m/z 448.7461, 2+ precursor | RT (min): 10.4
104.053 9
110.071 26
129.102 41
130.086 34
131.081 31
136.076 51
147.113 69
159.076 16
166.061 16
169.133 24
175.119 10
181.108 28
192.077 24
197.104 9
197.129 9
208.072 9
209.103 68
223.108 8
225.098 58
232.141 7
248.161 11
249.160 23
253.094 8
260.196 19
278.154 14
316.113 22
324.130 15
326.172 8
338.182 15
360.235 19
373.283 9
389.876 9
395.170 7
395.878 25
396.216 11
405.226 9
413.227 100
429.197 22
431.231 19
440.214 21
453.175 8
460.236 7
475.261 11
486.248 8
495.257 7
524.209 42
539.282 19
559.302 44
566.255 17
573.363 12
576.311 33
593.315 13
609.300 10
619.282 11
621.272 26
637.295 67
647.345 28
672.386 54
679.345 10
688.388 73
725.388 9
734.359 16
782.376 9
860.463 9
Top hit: AHDAELIK - 0.99
Molecular formula: C39H65N11O13
Monoisotopic mass: 895.4763 Da
Matched intensity: 46%
Bond coverage: 7 of 7
From protein: Isocitrate dehydrogenase [NADP] (Celly_0015, F0RFA8)
Protein's organism: Cellulophaga lytica
Residues whose order the peaks leave open: none
Labelled peaks:
104.053 9 unassigned
110.071 26 immonium H
129.102 41 y_1-H2O
130.086 34 y_1-NH3
131.081 31 unassigned
136.076 51 unassigned
147.113 69 y_1
159.076 16 unassigned
166.061 16 unassigned
169.133 24 unassigned
175.119 10 unassigned
181.108 28 a_2
192.077 24 unassigned
197.104 9 unassigned
197.129 9 unassigned
208.072 9 unassigned
209.103 68 b_2
223.108 8 unassigned
225.098 58 unassigned
232.141 7 unassigned
248.161 11 unassigned
249.160 23 unassigned
253.094 8 unassigned
260.196 19 y_2
278.154 14 unassigned
316.113 22 int(DAE)
324.130 15 b_3
326.172 8 unassigned
338.182 15 unassigned
360.235 19 unassigned
373.283 9 y_3
389.876 9 unassigned
395.170 7 b_4
395.878 25 unassigned
396.216 11 unassigned
405.226 9 unassigned
413.227 100 y_7++
429.197 22 int(DAEL)
431.231 19 unassigned
440.214 21 unassigned
453.175 8 int(HDAE)
460.236 7 unassigned
475.261 11 unassigned
486.248 8 unassigned
495.257 7 unassigned
524.209 42 b_5
539.282 19 unassigned
559.302 44 unassigned
566.255 17 unassigned
573.363 12 y_5
576.311 33 unassigned
593.315 13 unassigned
609.300 10 a_6
619.282 11 b_6-H2O
621.272 26 unassigned
637.295 67 b_6
647.345 28 unassigned
672.386 54 unassigned
679.345 10 unassigned
688.388 73 y_6
725.388 9 unassigned
734.359 16 unassigned
782.376 9 unassigned
860.463 9 unassigned
Probable co-eluting peptide: SAPVENVATDGKR/3 at m/z 448.57, with b_2 at 159.076, y_1 at 175.119, y_3 at 360.235, y_4 at 475.261, y_5 at 576.311, y_6 at 647.345, y_8 at 860.463

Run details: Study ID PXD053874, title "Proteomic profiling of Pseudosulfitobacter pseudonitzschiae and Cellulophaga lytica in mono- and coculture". Species in the dataset: Cellulophaga lytica and Pseudosulfitobacter pseudonitzschiae. Cells harvested from RMAR agar plates, lysed in SDS/DTT buffer by sonication, digested using protein aggregation capture on microparticles; nano-LC (nLC1000) Orbitrap Exploris 480 data-dependent MS/MS, label-free quantification with MaxQuant. Protease used: trypsin. Instrument: Orbitrap Exploris 480, HCD.